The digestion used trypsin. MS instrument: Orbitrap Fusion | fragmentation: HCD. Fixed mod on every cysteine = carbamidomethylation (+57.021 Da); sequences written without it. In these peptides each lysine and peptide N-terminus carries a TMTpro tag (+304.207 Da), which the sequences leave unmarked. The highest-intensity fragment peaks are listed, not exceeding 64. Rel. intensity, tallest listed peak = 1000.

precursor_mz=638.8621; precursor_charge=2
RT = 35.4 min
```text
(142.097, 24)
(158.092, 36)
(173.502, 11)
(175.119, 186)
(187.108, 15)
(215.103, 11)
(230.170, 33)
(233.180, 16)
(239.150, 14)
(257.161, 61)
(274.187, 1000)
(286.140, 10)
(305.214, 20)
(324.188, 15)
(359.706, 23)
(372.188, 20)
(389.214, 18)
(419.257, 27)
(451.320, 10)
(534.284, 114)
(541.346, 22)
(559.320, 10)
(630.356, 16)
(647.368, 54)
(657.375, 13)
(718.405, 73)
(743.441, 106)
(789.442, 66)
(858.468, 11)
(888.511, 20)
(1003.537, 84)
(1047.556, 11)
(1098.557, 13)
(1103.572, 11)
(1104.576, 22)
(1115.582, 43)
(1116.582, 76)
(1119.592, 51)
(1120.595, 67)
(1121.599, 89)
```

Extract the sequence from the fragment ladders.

Precursor at m/z 638.8621 and 2+, hence neutral mass 1275.710 Da.

y-ion ladder, read starting at the C-terminus, from H2O plus a proton (19.018):
y1 175.119: +156.101 = R
y2 274.187: +99.068 = V
y3 389.214: +115.027 = D
y5 559.320: +170.106 = perhaps A + V, or G + L/I (order unknown)
y6 630.356: +71.036 = A
y7 743.441: +113.085 = L/I
y8 858.468: +115.027 = D
End of the y ladder to MH+: 418.25 = N with the terminal +304.21

For the b series, read from the N-terminus and start from a proton (1.007):
b1 419.257: +418.250 = N with the terminal +304.21
b2 534.284: +115.027 = D
b3 647.368: +113.084 = L/I
b4 718.405: +71.037 = A
b5 789.442: +71.037 = A
b6 888.511: +99.069 = V
b7 1003.537: +115.026 = D
Delta (MH+ - H2O - last b): 255.17 = perhaps R + V (order unknown)

For the matched peptide, NDLAAVDVR, the calculated mass is 1275.711 Da. Note that the steps do not separate L from I.

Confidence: confident, 99%
Ions assigned: 158.09 y1-NH3, 175.12 y1, 187.11 int VD-CO, 215.10 int VD, 257.16 y2-NH3, 274.19 y2, 286.14 int AVD, 305.21 cleaved tag, 372.19 y3-NH3, 389.21 y3, 419.26 b1, 534.28 b2, 559.32 y5, 630.36 y6, 647.37 b3, 718.41 b4, 743.44 y7, 789.44 b5, 858.47 y8, 888.51 b6, 1003.54 b7